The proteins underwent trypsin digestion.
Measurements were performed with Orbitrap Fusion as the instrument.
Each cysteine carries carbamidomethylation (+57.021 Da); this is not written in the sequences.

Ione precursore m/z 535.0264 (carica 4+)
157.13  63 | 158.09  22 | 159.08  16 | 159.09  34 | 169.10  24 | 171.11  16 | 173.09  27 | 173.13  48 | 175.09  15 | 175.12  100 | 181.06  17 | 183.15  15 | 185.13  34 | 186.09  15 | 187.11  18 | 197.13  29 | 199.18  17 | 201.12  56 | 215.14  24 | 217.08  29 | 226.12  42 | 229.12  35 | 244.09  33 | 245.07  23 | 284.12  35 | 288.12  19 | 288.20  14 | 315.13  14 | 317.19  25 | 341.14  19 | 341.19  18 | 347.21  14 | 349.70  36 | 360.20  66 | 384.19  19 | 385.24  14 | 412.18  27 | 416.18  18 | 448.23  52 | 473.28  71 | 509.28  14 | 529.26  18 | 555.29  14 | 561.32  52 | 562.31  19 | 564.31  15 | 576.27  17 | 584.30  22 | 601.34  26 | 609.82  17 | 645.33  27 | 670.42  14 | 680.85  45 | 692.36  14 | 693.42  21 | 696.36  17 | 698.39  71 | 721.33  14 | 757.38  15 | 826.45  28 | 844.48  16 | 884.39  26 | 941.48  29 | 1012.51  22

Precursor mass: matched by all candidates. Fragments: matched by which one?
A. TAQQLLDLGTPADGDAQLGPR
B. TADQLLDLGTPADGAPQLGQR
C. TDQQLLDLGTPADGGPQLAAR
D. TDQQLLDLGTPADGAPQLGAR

Answer B: TADQLLDLGTPADGAPQLGQR. Matched b and y ions per candidate: 2 for A, 15 for B, 3 for C and 2 for D.

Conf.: very strong
Fragment annotation:
158.09	y_1-NH3
173.09	b_2
175.12	y_1
226.12	int. GAP
284.12	int. PAD
288.12	b_3
315.13	int. ADQ
341.14	int. PADG
341.19	y_6-NH3++
349.70	y_6++
360.20	y_3
412.18	int. PADGA
416.18	b_4
473.28	y_4
529.26	b_5
555.29	y_11++
601.34	y_5
698.39	y_6
757.38	b_7
826.45	y_8
941.48	y_9
1012.51	y_10
Probable second peptide in the scan: FKNADFDAMLMAAR, charge 3, m/z 534.26; its peaks: y_3 317.19, y_4 448.23, y_5 561.32, b_5 576.27, y_6 692.36